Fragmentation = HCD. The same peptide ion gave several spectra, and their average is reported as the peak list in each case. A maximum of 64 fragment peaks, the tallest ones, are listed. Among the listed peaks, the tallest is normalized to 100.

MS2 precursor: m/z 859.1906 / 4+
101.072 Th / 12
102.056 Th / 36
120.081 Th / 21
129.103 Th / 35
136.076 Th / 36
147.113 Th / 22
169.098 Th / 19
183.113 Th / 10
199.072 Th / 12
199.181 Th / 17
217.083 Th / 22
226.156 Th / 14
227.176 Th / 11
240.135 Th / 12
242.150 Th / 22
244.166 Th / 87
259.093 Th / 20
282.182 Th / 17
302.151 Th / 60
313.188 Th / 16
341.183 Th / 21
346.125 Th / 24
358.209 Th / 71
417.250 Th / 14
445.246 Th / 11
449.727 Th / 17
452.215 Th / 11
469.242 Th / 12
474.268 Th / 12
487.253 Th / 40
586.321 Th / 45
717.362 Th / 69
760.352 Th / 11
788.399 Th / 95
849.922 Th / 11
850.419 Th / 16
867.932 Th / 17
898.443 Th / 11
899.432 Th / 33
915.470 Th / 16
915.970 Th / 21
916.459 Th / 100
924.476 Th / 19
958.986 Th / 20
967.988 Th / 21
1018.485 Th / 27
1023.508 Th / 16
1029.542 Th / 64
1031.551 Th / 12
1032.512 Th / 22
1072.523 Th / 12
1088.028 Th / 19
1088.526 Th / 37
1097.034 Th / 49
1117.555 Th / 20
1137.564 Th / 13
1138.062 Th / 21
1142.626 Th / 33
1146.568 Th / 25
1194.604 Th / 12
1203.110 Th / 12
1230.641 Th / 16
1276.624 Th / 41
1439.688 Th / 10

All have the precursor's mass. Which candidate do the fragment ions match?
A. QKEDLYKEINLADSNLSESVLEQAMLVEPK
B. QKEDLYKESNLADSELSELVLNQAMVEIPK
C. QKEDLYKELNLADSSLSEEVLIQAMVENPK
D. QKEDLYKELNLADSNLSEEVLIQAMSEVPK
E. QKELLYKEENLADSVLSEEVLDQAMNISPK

Choice C, QKEDLYKELNLADSSLSEEVLIQAMVENPK. Counting the matched b and y ions gives 3 for A, 8 for B, 17 for C, 3 for D and 4 for E.

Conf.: 0.99
Peak assignments: 101.072 is a1, 102.056 is imm. E, 120.081 is b2-H2O++, 129.103 is y1-H2O, 136.076 is imm. Y, 147.113 is y1, 199.072 is int(SE-H2O), 199.181 is int(LI-CO), 217.083 is int(SE), 226.156 is y2-H2O, 227.176 is int(LI), 240.135 is b2-NH3, 242.150 is int(IQ), 244.166 is y2, 259.093 is int(EE), 302.151 is int(AMV), 313.188 is int(IQA), 341.183 is y3-NH3, 346.125 is int(SEE), 358.209 is y3, 449.727 is y8-H2O++, 469.242 is y4-H2O, 487.253 is y4, 586.321 is y5, 717.362 is y6, 760.352 is b6-NH3, 788.399 is y7, 867.932 is b15++, 898.443 is y8-H2O, 899.432 is y8-NH3, 915.470 is b16-H2O++, 915.970 is b16-NH3++, 916.459 is y8, 924.476 is b16++, 958.986 is b17-H2O++, 967.988 is b17++, 1023.508 is b18-H2O++, 1029.542 is y9, 1032.512 is b18++, 1088.028 is b19-H2O++, 1088.526 is b19-NH3++, 1097.034 is b19++, 1137.564 is b20-H2O++, 1138.062 is b20-NH3++, 1142.626 is y10, 1146.568 is b20++, 1194.604 is b21-NH3++, 1203.110 is b21++